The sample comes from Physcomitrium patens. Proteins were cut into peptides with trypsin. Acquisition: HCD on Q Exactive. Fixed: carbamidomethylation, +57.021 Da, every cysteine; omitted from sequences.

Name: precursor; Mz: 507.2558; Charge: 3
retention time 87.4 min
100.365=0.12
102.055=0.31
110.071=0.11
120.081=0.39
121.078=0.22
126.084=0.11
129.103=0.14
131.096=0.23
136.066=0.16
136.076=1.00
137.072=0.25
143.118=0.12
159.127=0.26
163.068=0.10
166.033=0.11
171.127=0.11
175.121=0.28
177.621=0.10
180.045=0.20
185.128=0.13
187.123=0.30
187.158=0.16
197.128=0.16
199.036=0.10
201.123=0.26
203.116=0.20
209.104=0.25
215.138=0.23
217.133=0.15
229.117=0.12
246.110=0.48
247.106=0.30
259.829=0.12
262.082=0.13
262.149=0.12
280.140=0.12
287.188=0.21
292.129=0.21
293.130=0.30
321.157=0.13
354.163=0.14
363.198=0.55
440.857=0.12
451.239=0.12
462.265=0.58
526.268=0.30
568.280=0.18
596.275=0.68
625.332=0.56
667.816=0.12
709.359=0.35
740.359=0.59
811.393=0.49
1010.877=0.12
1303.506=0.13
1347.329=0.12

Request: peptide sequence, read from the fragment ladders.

Precursor record: m/z 507.2558 | charge 3+ | neutral mass 1518.746 Da.

y ladder, read from the C-terminal end, beginning with water plus a proton (19.018):
y1 175.121: +156.103 = R
y2 262.149: +87.028 = S
y3 363.198: +101.049 = T
y4 462.265: +99.067 = V
y5 625.332: +163.067 = Y
y6 740.359: +115.027 = D
y7 811.393: +71.034 = A
Difference between MH+ and the last y ion: 708.36 = a gap that this step does not resolve

b series (read from the N-terminus; start 1.007, a proton):
b2 209.104: +208.097 = a gap, perhaps A + H
b3 280.140: +71.036 = A
b? 596.275: +316.135 = a gap, perhaps C(+57.02) + R
b? 709.359: +113.084 = L/I

These singly charged ions give only part of the sequence: [208.097]A[316.135]LADYVTSR. Leu and Ile weigh the same, so both are written L.

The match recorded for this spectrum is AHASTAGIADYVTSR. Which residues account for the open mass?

208.097 Da is AH, whose residues add up to 208.096.
316.135 Da is STAG, whose residues add up to 316.138.
Calculated mass 1518.743 Da; observed 1518.746 Da.

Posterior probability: 0.99
Marked peaks:
  110.071 Imm-H
  136.076 Imm-Y
  175.121 y1
  185.128 internal IA
  201.123 internal VT
  209.104 b2
  262.149 y2
  280.140 b3
  363.198 y3
  462.265 y4
  568.280 y11-H2O++
  596.275 b7
  625.332 y5
  709.359 b8
  740.359 y6
  811.393 y7